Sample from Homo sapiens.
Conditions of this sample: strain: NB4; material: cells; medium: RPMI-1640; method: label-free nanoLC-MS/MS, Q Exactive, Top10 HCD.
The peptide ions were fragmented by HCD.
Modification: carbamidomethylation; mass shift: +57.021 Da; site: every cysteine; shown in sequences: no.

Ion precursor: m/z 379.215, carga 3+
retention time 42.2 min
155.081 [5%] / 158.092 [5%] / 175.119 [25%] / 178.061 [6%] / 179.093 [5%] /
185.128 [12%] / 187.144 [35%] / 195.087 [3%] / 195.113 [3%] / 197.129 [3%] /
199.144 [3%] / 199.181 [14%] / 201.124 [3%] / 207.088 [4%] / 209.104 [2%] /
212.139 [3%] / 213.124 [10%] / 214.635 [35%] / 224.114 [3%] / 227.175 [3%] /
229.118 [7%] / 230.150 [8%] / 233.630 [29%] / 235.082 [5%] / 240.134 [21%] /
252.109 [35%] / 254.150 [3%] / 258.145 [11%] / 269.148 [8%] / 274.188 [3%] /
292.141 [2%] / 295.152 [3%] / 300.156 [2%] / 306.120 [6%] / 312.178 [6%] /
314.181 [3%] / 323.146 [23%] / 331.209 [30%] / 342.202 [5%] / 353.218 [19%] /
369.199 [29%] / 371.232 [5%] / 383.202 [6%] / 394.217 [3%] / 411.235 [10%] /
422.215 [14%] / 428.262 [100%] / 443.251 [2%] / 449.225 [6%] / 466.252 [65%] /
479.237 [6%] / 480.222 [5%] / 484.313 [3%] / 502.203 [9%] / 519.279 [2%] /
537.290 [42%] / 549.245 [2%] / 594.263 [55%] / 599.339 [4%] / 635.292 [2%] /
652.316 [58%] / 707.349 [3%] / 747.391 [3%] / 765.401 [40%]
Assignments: 175.12 -> y1 +R; 312.18 -> y2 +H; 369.20 -> y3 +G; 466.25 -> y4 +P; 233.63 -> y4²⁺; 537.29 -> y5 +A; 269.15 -> y5²⁺; 652.32 -> y6 +D; 765.40 -> y7 +I; 383.20 -> y7²⁺; 258.15 -> b2 +[+43.0058]-IT; 371.23 -> b3 +I; 484.31 -> b4 +I; 599.34 -> b5 +D; 158.09 -> y1-NH3; 295.15 -> y2-NH3; 449.23 -> y4-NH3; 635.29 -> y6-NH3; 747.39 -> y7-H2O; 240.13 -> b2-H2O; 353.22 -> b3-H2O; 230.15 -> a2; 155.08 -> internal PG; 195.09 -> internal GH; 199.18 -> internal II-CO; 201.12 -> internal ID-CO; 227.18 -> internal II; 229.12 -> internal ID; 292.14 -> internal PGH; 300.16 -> internal IDA; 342.20 -> internal IID; 443.25 -> internal TIID
Peptide: [+43.0058]-ITIIDAPGHR (probable, 90%)
Mods: carbamylation on the N-terminus
Elemental formula: C49H82N16O15
Calculated monoisotopic mass: 1134.6146 Da
Intensity explained: 50%
From protein: Elongation factor 1-alpha 2 (EEF1A2, Q05639)
Protein's organism: Homo sapiens
Measured neutral mass: 1134.623 Da
Residues whose order the peaks leave open: I1-T2